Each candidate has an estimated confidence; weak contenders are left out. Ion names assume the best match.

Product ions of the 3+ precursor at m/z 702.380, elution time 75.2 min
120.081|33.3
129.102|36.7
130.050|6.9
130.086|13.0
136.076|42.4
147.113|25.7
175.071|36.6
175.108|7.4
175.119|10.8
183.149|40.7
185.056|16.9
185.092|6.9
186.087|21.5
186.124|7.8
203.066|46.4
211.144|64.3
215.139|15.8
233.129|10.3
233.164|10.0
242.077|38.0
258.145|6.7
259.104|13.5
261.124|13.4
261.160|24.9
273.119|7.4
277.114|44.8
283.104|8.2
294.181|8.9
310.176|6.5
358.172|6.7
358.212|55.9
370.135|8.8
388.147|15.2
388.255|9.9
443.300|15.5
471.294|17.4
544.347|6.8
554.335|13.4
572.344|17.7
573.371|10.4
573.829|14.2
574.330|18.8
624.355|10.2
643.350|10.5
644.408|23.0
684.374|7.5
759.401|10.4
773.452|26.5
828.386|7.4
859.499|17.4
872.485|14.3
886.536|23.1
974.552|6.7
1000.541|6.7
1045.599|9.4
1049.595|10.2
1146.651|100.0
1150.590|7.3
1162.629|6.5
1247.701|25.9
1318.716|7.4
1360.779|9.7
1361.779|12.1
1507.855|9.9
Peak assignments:
147.113 → y(1) +K
388.255 → y(3) +IQ
573.371 → y(5) +GK
644.408 → y(6) +A
773.452 → y(7) +E
886.536 → y(8) +I
1049.595 → y(9) +Y
1146.651 → y(10) +P
573.829 → y(10)++
1247.701 → y(11) +T
624.355 → y(11)++
1360.779 → y(12) +L
1507.855 → y(13) +F
859.499 → y(15)++ +PL
203.066 → b(2) +DS
388.147 → b(4) +GQ
129.102 → y(1)-H2O
130.086 → y(1)-NH3
258.145 → y(2)-NH3
185.056 → b(2)-H2O
242.077 → b(3)-H2O
370.135 → b(4)-H2O
175.071 → a(2)
183.149 → internal-PL-CO
186.087 → internal-GQ
186.124 → internal-GK
211.144 → internal-PL
215.139 → internal-LT
233.129 → internal-PY-CO
233.164 → internal-LF-CO
261.124 → internal-PY
261.160 → internal-LF
273.119 → internal-SGQ
358.212 → internal-PLF
471.294 → internal-PLFL
572.344 → internal-PLFLT
120.081 → immonium F
136.076 → immonium Y
574.330 → y(10)++ M+1
1361.779 → y(12) M+1
Sequence: DSGQPLFLTPYIEAGKIQK
Probability correct: 0.99
Mods: none | Chemical formula: C97H153N23O29 | Calculated monoisotopic mass: 2104.1205 Da | Explained intensity: 79% | Backbone bonds with an ion: 13 of 18 | Protein's organism: Homo sapiens | Neutral mass: 2104.118 Da | Order taken from the database: D1-S2, G3-Q4, P5-L6, G15-K16, I17-Q18

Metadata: This one is from Homo sapiens. Sample details: clinical group: histologically normal; time: fetal; material: gut; extract: basic reversed-phase peptide fractionation; method: basic reversed-phase fractionation, LTQ Orbitrap Elite; fraction: 13. Fragmentation was carried out by HCD.